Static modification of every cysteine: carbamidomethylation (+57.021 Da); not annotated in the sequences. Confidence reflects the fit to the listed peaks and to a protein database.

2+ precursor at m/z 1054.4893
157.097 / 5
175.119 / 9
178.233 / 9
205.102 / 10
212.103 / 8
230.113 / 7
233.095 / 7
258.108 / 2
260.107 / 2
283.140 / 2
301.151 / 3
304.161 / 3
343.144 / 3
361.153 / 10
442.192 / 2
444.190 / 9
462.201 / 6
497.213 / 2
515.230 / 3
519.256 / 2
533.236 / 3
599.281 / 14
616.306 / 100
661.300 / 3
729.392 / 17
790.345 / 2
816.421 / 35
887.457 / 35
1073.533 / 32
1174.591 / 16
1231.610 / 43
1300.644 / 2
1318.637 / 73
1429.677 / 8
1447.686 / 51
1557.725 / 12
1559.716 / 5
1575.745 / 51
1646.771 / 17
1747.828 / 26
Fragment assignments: [(175.119, "y1"), (304.161, "y2"), (519.256, "y4"), (616.306, "y5"), (729.392, "y6"), (816.421, "y7"), (887.457, "y8"), (1073.533, "y9"), (1174.591, "y10"), (1231.610, "y11"), (1318.637, "y12"), (1447.686, "y13"), (1575.745, "y14"), (1646.771, "y15"), (1747.828, "y16"), (233.095, "b2"), (361.153, "b3"), (462.201, "b4"), (533.236, "b5"), (661.300, "b6"), (790.345, "b7"), (599.281, "y5-NH3"), (1300.644, "y12-H2O"), (1429.677, "y13-H2O"), (1557.725, "y14-H2O"), (343.144, "b3-H2O"), (444.190, "b4-H2O"), (515.230, "b5-H2O"), (205.102, "a2"), (212.103, "int(QT-H2O)"), (230.113, "int(QT)"), (258.108, "int(QE)"), (260.107, "int(MQ)"), (283.140, "int(QTA-H2O)"), (301.151, "int(QTA)"), (442.192, "int(PSQE)")]
Peptide: TMQTAQESGTWASLPSQER
Match probability: 0.99
PTMs: none
Molecular formula: C87H138N26O33S
Error: +0.0 ppm
Intensity explained: 97%
Bond coverage: 16 of 18
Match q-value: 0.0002
Protein: Ubiquitin conjugation factor E4 A (LOC113498635, A0A7E5W1M8)
Organism: Trichoplusia ni

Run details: Species listed for the study: Spodoptera frugiperda and Trichoplusia ni. Sample conditions: strain: High Five; material: cells; extract: tryptic peptides, high pH reversed-phase prefractionated; method: MaxQuant Andromeda peak list, HCD FTMS. The digesting enzyme was trypsin. Multiply charged fragments may be listed at their singly charged m/z, since the data were charge-deconvoluted.